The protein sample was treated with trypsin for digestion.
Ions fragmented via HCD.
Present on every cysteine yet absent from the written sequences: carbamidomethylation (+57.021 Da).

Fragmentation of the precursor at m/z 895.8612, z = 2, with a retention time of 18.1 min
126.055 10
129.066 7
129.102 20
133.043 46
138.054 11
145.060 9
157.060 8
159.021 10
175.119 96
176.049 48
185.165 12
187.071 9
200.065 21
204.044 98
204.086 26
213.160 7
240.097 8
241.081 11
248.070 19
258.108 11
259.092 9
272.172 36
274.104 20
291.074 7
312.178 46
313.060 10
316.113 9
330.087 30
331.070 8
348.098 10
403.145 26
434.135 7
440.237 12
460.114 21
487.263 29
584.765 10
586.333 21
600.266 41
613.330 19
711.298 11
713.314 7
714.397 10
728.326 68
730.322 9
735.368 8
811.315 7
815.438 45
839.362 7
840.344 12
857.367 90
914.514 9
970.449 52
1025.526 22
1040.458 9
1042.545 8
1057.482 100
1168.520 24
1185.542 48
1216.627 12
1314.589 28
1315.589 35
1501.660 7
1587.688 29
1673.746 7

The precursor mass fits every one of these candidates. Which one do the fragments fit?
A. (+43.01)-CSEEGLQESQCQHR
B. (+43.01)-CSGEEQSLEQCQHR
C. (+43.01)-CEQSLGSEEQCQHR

Candidate B. Matched b and y ions stand at 9 for A, 14 for B and 8 for C.

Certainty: 0.99
Peaks accounted for: 175.119 y1; 312.178 y2; 440.237 y3; 600.266 y4; 728.326 y5; 857.367 y6; 970.449 y7; 1057.482 y8; 1185.542 y9; 1314.589 y10; 1587.688 y13; 204.044 b1; 291.074 b2; 348.098 b3; 711.298 y5-NH3; 839.362 y6-H2O; 840.344 y6-NH3; 1040.458 y8-NH3; 1168.520 y9-NH3; 584.765 y9-NH3 2+; 713.314 y11-H2O 2+; 330.087 b3-H2O; 176.049 a1; 145.060 internal-SG; 187.071 internal-GE; 240.097 internal-EQ-H2O; 241.081 internal-EE-H2O; 258.108 internal-EQ; 259.092 internal-EE; 274.104 internal-SGE; 316.113 internal-GEE; 403.145 internal-SGEE; 133.043 immonium C(cam); 1315.589 y10 isotope